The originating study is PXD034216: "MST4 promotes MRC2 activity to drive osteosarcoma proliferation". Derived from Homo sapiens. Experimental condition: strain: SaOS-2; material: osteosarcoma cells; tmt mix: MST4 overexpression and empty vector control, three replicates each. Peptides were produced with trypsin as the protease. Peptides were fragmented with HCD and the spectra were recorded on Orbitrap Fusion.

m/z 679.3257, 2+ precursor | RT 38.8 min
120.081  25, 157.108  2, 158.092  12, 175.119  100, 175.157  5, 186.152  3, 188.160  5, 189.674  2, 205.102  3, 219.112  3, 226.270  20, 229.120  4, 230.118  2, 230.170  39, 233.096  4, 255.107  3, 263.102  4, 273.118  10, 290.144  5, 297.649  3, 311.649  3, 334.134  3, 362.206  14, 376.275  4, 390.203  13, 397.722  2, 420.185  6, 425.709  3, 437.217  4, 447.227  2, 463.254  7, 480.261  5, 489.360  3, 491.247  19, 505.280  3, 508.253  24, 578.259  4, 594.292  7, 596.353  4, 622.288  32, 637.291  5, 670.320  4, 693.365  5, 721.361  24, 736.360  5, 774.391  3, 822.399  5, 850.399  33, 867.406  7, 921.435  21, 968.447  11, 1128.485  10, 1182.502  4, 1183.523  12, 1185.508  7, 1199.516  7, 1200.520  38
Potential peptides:
1. (+229.16)-C(+57.02)TMVEAFDR - secure
Modifications: a TMT 6/10/11-plex tag on the N-terminus and carbamidomethylation on C1
Formula: C54[13C]4H93N14[15N]O18S2
Error: -0.0 ppm
Bonds covered: 8 of 8
Organism: Homo sapiens
Residues whose order the peaks leave open: none
What each peak is: 175.12 is y1, 290.14 is y2, 437.22 is y3, 508.25 is y4, 637.29 is y5, 736.36 is y6, 867.41 is y7, 968.45 is y8, 390.20 is b1, 491.25 is b2, 622.29 is b3, 721.36 is b4, 850.40 is b5, 921.44 is b6, 1183.52 is b8, 157.11 is y1-H2O, 158.09 is y1-NH3, 273.12 is y2-NH3, 420.19 is y3-NH3, 362.21 is a1, 463.25 is a2, 594.29 is a3, 693.37 is a4, 822.40 is a5, 670.32 is precursor-H2O(2+), 205.10 is int(TM-CO), 219.11 is int(AF), 229.12 is int(VE), 233.10 is int(TM), 263.10 is int(FD), 120.08 is immonium F, 230.17 is cleaved tag